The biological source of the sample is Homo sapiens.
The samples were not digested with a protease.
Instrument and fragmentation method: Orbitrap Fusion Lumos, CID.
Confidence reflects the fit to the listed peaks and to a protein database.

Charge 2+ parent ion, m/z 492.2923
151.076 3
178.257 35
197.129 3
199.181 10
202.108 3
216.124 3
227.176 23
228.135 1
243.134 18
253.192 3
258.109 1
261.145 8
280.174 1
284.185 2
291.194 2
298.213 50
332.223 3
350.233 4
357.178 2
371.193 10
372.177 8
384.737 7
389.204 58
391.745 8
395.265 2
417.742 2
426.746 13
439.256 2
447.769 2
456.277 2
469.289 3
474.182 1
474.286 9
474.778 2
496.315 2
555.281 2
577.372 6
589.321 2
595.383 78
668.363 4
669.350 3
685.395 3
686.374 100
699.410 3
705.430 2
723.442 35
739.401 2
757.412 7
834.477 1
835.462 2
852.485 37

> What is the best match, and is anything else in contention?
- ILAPTVQEL (firm, 99%)

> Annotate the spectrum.
y2: 261.145
y3: 389.204
y5: 589.321
y6: 686.374
y7: 757.412
b2: 227.176
b3: 298.213
b4: 395.265
b5: 496.315
b6: 595.383
b7: 723.442
b8: 852.485
y2-H2O: 243.134
y3-H2O: 371.193
y3-NH3: 372.177
y6-H2O: 668.363
y6-NH3: 669.350
y7-H2O: 739.401
b6-H2O: 577.372
b7-H2O: 705.430
b8-H2O: 834.477
b8-NH3: 835.462
a2: 199.181
int VQ: 228.135
int QE: 258.109
int VQE: 357.178
int PTVQE: 555.281

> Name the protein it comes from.
ATP-dependent RNA helicase DDX1 (DDX1, Q92499), residues 707 to 715.

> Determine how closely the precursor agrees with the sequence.
Against the calculated m/z of 492.2922, the error is +0.2 ppm.

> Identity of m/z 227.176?
m/z 227.176 is assigned as b2, that is, the first 2 residues (IL), charge 1+.